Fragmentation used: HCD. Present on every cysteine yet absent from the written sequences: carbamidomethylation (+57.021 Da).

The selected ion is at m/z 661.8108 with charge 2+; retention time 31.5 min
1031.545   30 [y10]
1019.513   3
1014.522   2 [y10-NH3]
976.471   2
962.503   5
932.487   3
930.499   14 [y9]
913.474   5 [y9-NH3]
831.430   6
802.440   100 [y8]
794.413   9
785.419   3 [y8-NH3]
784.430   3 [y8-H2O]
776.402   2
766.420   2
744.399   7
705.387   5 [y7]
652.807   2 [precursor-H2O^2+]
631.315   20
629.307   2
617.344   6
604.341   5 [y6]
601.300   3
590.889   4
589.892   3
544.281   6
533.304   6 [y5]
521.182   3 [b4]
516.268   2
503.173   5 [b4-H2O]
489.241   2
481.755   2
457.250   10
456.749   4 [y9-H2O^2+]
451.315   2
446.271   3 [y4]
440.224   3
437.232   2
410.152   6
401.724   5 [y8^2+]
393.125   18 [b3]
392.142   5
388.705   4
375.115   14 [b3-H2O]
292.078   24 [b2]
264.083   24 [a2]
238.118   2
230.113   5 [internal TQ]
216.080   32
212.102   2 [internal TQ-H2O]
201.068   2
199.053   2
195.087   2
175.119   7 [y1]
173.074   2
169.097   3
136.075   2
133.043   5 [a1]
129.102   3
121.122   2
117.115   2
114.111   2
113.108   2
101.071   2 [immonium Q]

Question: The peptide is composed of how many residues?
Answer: 12 residues in total.

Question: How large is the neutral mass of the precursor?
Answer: The neutral mass is 1321.607 Da, from (m/z − 1.00728) × 2.

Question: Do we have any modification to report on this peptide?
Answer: Modifications to report: none.

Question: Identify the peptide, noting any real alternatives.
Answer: {"CMTQPTASGTLR": 0.99}

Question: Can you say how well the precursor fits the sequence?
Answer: Calculation gives m/z 661.8132, hence an error of -3.6 ppm.

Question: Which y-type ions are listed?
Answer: y1, y4, y5, y6, y7, y8, y9 and y10.

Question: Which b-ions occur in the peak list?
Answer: b2, b3 and b4.